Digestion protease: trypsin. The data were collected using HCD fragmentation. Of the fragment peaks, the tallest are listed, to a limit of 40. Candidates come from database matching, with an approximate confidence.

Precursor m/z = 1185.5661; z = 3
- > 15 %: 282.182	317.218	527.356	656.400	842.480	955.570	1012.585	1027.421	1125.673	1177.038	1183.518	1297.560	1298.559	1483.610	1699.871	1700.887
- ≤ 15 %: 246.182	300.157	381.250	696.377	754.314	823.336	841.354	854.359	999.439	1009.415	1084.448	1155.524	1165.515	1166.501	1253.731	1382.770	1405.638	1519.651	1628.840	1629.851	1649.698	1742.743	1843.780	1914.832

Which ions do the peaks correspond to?
246.182 (y2 +VK) | 317.218 (y3 +A) | 527.356 (y5 +PL) | 656.400 (y6 +E) | 842.480 (y7 +W) | 955.570 (y8 +I) | 1012.585 (y9 +G) | 1125.673 (y10 +L) | 1253.731 (y11 +Q) | 1382.770 (y12 +E) | 1628.840 (y14 +DM) | 1699.871 (y15 +A) | 754.314 (b7) | 841.354 (b8 +S) | 1027.421 (b9 +W) | 1084.448 (b10 +G) | 1183.518 (b11 +V) | 1297.560 (b12 +N) | 1742.743 (b17) | 823.336 (b8-H2O) | 1009.415 (b9-H2O) | 1165.515 (b11-H2O) | 1155.524 (a11) | 282.182 (PLA internal) | 300.157 (LAD internal) | 381.250 (PLAV internal) | 1298.559 (b12 13C) | 1629.851 (y14 13C) | 1700.887 (y15 13C)

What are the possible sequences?
- HTQEGNSSWGVNGETGTLADMEQLGIWEPLAVK - 99%

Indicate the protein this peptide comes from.
T-complex protein 1 subunit gamma (cct3, Q8JHI7), residues 469 to 501.

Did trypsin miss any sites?
There are none.

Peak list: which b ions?
b7, b8, b9, b10, b11, b12 and b17.